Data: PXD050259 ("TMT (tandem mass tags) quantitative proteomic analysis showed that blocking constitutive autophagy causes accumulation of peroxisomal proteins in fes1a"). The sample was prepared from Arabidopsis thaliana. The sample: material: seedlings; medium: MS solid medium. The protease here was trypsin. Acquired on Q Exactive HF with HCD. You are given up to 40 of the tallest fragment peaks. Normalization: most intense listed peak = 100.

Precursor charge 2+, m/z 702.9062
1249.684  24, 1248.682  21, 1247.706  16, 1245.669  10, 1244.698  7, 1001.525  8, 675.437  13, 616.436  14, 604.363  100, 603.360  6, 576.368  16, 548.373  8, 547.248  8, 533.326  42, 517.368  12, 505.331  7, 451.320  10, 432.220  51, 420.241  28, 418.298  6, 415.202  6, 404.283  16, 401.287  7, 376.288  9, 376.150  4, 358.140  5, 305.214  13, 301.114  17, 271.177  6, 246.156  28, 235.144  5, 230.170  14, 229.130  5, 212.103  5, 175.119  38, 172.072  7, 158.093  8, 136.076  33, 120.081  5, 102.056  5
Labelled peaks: y1 +R at 175.119, y2 +A at 246.156, y4 +GE at 432.220, y5 +D at 547.248, y9 at 1001.525, b1 +(+304.21)-V at 404.283, b2 +L at 517.368, b3 +V at 616.436, y1-NH3 at 158.093, y2-NH3 at 229.130, a1 at 376.288, Imm-E at 102.056, intact tag at 305.214
Plausible peptides:
1. (+304.21)-VLVIEDGEAR, 0.99
Monoisotopic mass: 1403.7945 Da; Backbone bonds with an ion: 7 of 9; Residues the ladder does not order: I4-E5, G7-E8